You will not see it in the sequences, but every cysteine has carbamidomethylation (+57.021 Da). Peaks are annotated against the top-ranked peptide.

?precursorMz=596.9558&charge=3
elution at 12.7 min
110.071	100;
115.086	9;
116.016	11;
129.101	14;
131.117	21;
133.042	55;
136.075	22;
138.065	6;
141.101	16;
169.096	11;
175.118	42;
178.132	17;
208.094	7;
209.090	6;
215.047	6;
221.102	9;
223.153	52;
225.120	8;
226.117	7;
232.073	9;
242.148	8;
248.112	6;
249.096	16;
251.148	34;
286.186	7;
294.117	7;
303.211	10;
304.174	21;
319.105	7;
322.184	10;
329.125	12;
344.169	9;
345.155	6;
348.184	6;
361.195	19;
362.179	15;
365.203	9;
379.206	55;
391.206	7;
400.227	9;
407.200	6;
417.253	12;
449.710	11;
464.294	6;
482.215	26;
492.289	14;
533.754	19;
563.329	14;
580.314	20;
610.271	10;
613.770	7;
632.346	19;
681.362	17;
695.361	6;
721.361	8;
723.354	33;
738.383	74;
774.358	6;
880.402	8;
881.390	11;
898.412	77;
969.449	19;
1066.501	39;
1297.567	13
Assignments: {"175.118": "y1 +R", "303.211": "y2 +K", "417.253": "y3 +N", "580.314": "y4 +Y", "681.362": "y5 +T", "738.383": "y6 +G", "898.412": "y7 +C", "449.710": "y7++", "969.449": "y8 +A", "1066.501": "y9 +P", "533.754": "y9++", "613.770": "y10++ +C", "1297.567": "y11 +A", "774.358": "y13++ +HI", "242.148": "b2 +LQ", "379.206": "b3 +H", "492.289": "b4 +I", "563.329": "b5 +A", "723.354": "b6 +C", "362.179": "b6++", "286.186": "y2-NH3", "400.227": "y3-NH3", "721.361": "y6-NH3", "880.402": "y7-H2O", "881.390": "y7-NH3", "225.120": "b2-NH3", "361.195": "b3-H2O", "464.294": "a4", "695.361": "a6", "141.101": "int. PA-CO", "169.096": "int. PA", "223.153": "int. HI-CO", "232.073": "int. AC", "251.148": "int. HI", "319.105": "int. CGT", "322.184": "int. HIA", "329.125": "int. ACP", "345.155": "int. IAC", "482.215": "int. HIAC", "110.071": "imm(H)", "133.042": "imm(C(cam))", "136.075": "imm(Y)"}
Peptide: LQHIACPACGTYNKR
Chance of being right: 0.99
Share of listed intensity explained: 80%; Backbone bonds with an ion: 13 of 14; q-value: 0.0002; Protein match: Large ribosomal subunit protein bL32A (rpmF1, Q9ZBQ8); Protein's organism: Streptomyces coelicolor; Order taken from the database: L1-Q2

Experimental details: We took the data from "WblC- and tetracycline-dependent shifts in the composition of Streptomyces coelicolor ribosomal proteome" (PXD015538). Source organism: Streptomyces coelicolor A3(2). YEME cultures treated with 0.25 µg/ml tetracycline for 2 h; 70S ribosomes purified by sucrose gradient, urea denatured, reduced, alkylated, trypsin digested, C18 cleaned; nanoLC C18 100 min gradient, Q Exactive HCD, label-free quantification in MaxQuant. Digestion of the proteins employed trypsin. Recorded with HCD fragmentation (instrument: Q Exactive).